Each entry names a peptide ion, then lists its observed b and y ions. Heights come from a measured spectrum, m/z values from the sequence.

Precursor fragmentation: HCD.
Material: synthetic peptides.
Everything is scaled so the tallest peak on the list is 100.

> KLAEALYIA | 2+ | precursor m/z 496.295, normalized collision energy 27
789.451, 100 [b7] / 626.387, 35 [b6] / 203.139, 17 [y2] / 902.535, 9 [b8] / 395.229, 3 [b7^2+] / 513.303, 3 [b5] / 442.266, 1 [b4]

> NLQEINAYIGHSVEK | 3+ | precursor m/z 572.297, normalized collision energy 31
656.336, 100 [y6] / 769.420, 79 [y7] / 932.484, 68 [y8] / 228.134, 60 [b2] / 1117.564, 43 [y10] / 147.113, 40 [y1] / 680.349, 39 [y12^2+] / 559.285, 37 [y10^2+] /
744.378, 31 [y13^2+] / 1003.521, 29 [y9] / 462.256, 28 [y4] / 615.828, 28 [y11^2+] / 1230.648, 20 [y11] / 356.193, 19 [b3] / 599.315, 19 [y5] / 783.400, 13 [b7] /
485.235, 12 [b4] / 502.264, 12 [y9^2+] / 375.224, 11 [y3] / 276.155, 10 [y2] / 466.745, 9 [y8^2+] / 328.672, 4 [y6^2+] / 385.214, 4 [y7^2+] / 598.320, 3 [b5] /
720.367, 3 [b13^2+]

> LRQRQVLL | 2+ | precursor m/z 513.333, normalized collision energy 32
456.791, 100 [y7^2+] / 756.473, 10 [y6] / 245.186, 9 [y2] / 447.785, 9 [b7^2+] / 341.709, 8 [b5^2+] / 132.102, 7 [y1] / 391.243, 5 [b6^2+] / 277.680, 4 [b4^2+] /
270.192, 2 [b2] / 554.352, 2 [b4] / 628.414, 2 [y5]

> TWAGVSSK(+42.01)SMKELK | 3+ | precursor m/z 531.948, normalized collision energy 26
653.855, 100 [y12^2+] / 618.337, 23 [y11^2+] / 288.134, 17 [b2] / 540.292, 10 [y9^2+] / 746.895, 5 [y13^2+] / 260.197, 4 [y2] / 589.826, 3 [y10^2+] / 1079.577, 3 [y9] /
147.113, 2 [y1] / 359.171, 2 [b3] / 735.407, 2 [y6] / 992.544, 2 [y8] / 496.776, 1 [y8^2+]

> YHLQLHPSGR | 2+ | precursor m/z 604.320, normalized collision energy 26
907.511, 100 [y8] / 301.130, 80 [b2] / 416.225, 55 [y4] / 522.789, 55 [y9^2+] / 553.284, 54 [y5] / 794.427, 46 [y7] / 414.214, 35 [b3] / 454.259, 27 [y8^2+] /
666.368, 27 [y6] / 792.415, 24 [b6] / 655.356, 22 [b5] / 542.272, 18 [b4]